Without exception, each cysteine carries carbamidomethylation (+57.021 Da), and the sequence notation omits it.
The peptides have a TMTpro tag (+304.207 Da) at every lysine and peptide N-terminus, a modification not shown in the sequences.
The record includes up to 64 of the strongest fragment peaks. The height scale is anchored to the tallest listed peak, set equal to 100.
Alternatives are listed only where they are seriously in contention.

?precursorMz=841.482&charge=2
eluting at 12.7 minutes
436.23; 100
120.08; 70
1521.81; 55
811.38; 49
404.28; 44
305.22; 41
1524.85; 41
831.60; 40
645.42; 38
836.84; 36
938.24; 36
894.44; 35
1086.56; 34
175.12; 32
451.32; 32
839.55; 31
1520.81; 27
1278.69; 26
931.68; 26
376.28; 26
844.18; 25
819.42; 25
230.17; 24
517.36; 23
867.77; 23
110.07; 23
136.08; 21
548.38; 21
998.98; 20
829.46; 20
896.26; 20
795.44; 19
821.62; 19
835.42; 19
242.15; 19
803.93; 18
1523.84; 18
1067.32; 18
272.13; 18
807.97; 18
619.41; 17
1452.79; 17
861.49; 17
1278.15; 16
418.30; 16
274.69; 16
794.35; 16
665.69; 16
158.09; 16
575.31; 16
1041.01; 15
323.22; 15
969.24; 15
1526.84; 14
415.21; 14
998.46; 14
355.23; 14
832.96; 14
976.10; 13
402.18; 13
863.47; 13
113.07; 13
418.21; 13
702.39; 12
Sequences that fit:
  VIQIIPYDFNR (confidence 99%)
Modifications: only the fixed ones
Share of listed intensity explained: 34%
Source protein: Receptor-type tyrosine-protein phosphatase epsilon (PTPRE, P23469)
Species: Homo sapiens
Peak identities:
436.23; 100 "y3"
120.08; 70 "Imm-F"
1521.81; 55 "unknown"
811.38; 49 "y6"
404.28; 44 "b1"
305.22; 41 "whole tag"
1524.85; 41 "unknown"
831.60; 40 "unknown"
645.42; 38 "b3"
836.84; 36 "unknown"
938.24; 36 "unknown"
894.44; 35 "unknown"
1086.56; 34 "unknown"
175.12; 32 "y1"
451.32; 32 "unknown"
839.55; 31 "unknown"
1520.81; 27 "unknown"
1278.69; 26 "y10"
931.68; 26 "unknown"
376.28; 26 "a1"
844.18; 25 "unknown"
819.42; 25 "unknown"
230.17; 24 "unknown"
517.36; 23 "b2"
867.77; 23 "unknown"
110.07; 23 "unknown"
136.08; 21 "Imm-Y"
548.38; 21 "unknown"
998.98; 20 "unknown"
829.46; 20 "unknown"
896.26; 20 "unknown"
795.44; 19 "unknown"
821.62; 19 "unknown"
835.42; 19 "unknown"
242.15; 19 "unknown"
803.93; 18 "unknown"
1523.84; 18 "unknown"
1067.32; 18 "unknown"
272.13; 18 "y2-NH3"
807.97; 18 "unknown"
619.41; 17 "unknown"
1452.79; 17 "unknown"
861.49; 17 "unknown"
1278.15; 16 "unknown"
418.30; 16 "unknown"
274.69; 16 "unknown"
794.35; 16 "y6-NH3"
665.69; 16 "unknown"
158.09; 16 "y1-NH3"
575.31; 16 "unknown"
1041.01; 15 "unknown"
323.22; 15 "unknown"
969.24; 15 "unknown"
1526.84; 14 "unknown"
415.21; 14 "unknown"
998.46; 14 "unknown"
355.23; 14 "int(IQI)"
832.96; 14 "precursor-NH3^2+"
976.10; 13 "unknown"
402.18; 13 "unknown"
863.47; 13 "unknown"
113.07; 13 "unknown"
418.21; 13 "unknown"
702.39; 12 "unknown"

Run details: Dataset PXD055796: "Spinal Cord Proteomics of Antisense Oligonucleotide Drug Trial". The sample was prepared from Homo sapiens. Sample details: run type: fraction series; material: spinal cord tissue; extract: high-pH reversed-phase peptide fraction; fraction: 24. The protein sample was treated with trypsin for digestion. The spectra come from Orbitrap Astral, and fragmentation was by HCD.